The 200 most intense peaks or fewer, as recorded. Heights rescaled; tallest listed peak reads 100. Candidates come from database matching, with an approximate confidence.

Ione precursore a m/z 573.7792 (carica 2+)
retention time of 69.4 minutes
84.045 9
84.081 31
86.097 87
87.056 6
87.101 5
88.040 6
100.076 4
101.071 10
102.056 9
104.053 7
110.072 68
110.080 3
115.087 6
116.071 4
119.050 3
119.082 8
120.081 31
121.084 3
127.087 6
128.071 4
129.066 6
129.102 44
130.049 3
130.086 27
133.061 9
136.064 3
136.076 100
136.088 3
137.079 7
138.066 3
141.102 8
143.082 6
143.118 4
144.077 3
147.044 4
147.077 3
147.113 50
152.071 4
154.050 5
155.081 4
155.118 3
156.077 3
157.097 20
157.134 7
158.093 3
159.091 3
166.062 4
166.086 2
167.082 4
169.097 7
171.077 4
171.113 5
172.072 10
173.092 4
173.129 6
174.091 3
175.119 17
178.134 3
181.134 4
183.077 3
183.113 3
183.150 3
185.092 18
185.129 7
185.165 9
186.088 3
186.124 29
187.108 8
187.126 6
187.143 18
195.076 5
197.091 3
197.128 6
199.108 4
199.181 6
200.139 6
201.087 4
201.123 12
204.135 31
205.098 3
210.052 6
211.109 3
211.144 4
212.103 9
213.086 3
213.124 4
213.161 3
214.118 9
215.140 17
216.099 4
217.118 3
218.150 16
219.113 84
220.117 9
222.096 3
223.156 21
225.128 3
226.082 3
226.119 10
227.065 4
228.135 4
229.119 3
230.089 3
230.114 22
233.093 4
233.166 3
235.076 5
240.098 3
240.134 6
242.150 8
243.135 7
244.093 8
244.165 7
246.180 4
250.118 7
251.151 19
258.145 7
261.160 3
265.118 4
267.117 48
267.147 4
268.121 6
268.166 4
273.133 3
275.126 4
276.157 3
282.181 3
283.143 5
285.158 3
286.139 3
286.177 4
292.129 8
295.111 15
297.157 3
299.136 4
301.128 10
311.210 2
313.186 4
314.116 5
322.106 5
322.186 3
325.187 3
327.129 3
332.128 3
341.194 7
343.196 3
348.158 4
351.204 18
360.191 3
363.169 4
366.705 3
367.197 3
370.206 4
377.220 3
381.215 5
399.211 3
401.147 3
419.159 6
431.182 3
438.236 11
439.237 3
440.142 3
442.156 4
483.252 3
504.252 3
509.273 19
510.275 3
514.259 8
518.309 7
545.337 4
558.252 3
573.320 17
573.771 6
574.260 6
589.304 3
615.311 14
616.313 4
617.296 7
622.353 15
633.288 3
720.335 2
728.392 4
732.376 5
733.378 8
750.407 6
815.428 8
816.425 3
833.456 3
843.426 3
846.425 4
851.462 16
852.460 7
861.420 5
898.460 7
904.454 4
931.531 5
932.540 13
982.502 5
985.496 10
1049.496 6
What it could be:
1) PSM(ox)SITYFGK	99%
Modifications: oxidation on M3
Formula: C52H79N11O16S
Calculated mass: 1145.5427 Da
Order taken from the database: none
Fragment assignments: 84.08: imm K-NH3; 86.10: imm L/I; 87.10: imm L/I iso1; 104.05: imm M; 120.08: imm F; 121.08: imm F iso1; 129.10: y1-H2O; 130.09: y1-NH3; 136.08: imm Y; 137.08: imm Y iso1; 147.11: y1; 157.10: a2; 167.08: b2-H2O; 185.09: b2; 186.12: y2-H2O; 187.11: y2-NH3; 187.13: y2-H2O iso1; 204.14: y2; 314.12: b3-H2O; 322.11: int SM(ox)S; 332.13: b3; 348.16: int M(ox)SI; 351.20: y3; 399.21: y7-H2O^2; 401.15: b4-H2O; 419.16: b4; 514.26: y4; 615.31: y5; 616.31: y5 iso1; 633.29: b6; 728.39: y6; 815.43: y7; 816.43: y7 iso1; 898.46: y8-CH4SO; 985.50: y9-CH4SO; 1049.50: y9

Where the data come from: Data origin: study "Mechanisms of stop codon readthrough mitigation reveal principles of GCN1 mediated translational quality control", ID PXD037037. The study's record names Caenorhabditis elegans and Homo sapiens. Cleaved with trypsin. Recorded with HCD fragmentation (instrument: Q Exactive HF).